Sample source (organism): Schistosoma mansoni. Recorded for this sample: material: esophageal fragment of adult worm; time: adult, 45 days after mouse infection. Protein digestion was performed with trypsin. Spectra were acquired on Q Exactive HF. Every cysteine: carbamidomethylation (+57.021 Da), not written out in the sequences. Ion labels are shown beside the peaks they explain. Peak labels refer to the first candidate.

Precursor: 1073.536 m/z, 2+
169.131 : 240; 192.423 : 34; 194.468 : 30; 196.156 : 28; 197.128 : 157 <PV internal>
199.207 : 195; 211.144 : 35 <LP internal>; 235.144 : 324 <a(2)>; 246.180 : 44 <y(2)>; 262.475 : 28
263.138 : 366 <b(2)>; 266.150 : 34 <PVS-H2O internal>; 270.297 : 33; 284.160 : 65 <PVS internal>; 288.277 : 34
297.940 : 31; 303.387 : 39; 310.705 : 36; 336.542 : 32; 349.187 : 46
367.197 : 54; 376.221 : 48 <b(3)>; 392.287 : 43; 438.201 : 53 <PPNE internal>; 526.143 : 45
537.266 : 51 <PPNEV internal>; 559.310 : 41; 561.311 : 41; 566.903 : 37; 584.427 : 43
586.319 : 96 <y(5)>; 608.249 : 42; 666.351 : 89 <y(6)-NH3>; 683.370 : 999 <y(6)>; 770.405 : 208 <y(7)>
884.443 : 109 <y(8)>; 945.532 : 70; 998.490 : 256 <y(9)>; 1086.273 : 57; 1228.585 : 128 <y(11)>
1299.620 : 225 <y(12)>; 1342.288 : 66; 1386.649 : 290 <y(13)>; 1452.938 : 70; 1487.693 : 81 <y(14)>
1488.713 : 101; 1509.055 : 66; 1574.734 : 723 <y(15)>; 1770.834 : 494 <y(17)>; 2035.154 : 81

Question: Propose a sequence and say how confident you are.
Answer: VYLPVSTSATENNSPPNEVK, confident, 99%

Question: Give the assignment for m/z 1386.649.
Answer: Identity of m/z 1386.649: y(13) - the last 13 residues (SATENNSPPNEVK), charge 1+.

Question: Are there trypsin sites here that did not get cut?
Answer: None present.